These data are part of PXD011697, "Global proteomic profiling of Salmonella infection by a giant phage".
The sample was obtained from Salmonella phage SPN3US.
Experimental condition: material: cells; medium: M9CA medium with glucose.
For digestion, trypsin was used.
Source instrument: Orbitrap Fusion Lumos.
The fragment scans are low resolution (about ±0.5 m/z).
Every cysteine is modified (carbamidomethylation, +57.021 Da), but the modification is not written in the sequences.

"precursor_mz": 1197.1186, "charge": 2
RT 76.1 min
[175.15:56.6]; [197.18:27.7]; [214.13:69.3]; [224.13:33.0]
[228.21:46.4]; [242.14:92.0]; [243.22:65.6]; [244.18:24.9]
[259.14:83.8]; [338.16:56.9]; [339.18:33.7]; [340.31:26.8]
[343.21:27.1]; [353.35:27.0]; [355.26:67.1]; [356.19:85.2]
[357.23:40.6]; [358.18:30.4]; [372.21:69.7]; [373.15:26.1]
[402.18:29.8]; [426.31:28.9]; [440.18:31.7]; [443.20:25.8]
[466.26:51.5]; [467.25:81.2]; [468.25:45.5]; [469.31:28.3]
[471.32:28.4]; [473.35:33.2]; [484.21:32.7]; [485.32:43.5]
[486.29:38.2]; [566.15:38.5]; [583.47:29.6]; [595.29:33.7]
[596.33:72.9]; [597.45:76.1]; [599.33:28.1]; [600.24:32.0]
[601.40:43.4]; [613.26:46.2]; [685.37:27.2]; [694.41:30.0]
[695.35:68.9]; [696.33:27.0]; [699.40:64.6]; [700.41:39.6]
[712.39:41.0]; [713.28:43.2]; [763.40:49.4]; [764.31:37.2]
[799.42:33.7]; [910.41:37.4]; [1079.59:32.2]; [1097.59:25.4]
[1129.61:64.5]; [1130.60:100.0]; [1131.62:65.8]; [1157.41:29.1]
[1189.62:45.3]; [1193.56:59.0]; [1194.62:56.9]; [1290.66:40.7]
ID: QLLEEVQSICPPHVTIM[Oxidation]QVR
Match probability: 0.90
PTMs: oxidation on M17 | Precursor error: -0.7 ppm | Matched intensity: 36% | Bond coverage: 9 of 19 | Observed mass: 2392.223 Da | Residues the ladder does not order: Q1-L2, Q7-C10, P11-V14, T15-M17, Q18-V19
Interpreted peaks: 242.14 -> b2 | 467.25 -> b4-NH3 | 597.45 -> y10²⁺ | 214.13 -> a2 | 695.35 -> b6-NH3 | 355.26 -> b3 | 1193.56 -> y10 | 338.16 -> b3-NH3 | 175.15 -> y1 | 466.26 -> b4-H2O | 763.40 -> y6 | 613.26 -> b5 | 712.39 -> b6 | 910.41 -> b8-NH3 | 595.29 -> b5-H2O | 224.13 -> b2-H2O | 484.21 -> b4 | 694.41 -> b6-H2O | 402.18 -> y3 | 696.33 -> b6-NH3 isotope